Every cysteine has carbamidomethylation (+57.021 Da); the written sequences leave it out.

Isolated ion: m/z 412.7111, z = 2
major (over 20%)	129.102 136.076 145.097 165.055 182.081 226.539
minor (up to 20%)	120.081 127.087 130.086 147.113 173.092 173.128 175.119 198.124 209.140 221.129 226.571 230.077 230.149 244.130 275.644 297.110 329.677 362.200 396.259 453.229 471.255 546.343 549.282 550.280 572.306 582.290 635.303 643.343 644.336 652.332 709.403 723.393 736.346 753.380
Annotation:
  182.081 y1
  297.110 y2
  652.332 y5
  753.380 y6
  173.092 b2
  643.343 b6
  635.303 y5-NH3
  396.259 b4-H2O
  145.097 a2
  471.255 int KIND
  136.076 imm(Y)
Likeliest peptide: ATKINDY
Certainty: 90%
Modified residues: none
Molecular formula: C36H57N9O13
Theoretical neutral mass: 823.4076 Da
Error: +0.1 ppm
Explained intensity: 40%
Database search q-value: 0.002
Organism: Fervidobacterium pennivorans
Order not shown by the fragments: K3-N5

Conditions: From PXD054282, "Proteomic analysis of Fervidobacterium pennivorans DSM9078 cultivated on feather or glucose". The analysed material came from Fervidobacterium pennivorans DSM 9078. Conditions of this sample: strain: DSM 9078; genome: CP003260. The digesting enzyme was trypsin. Recorded on Orbitrap Exploris 480.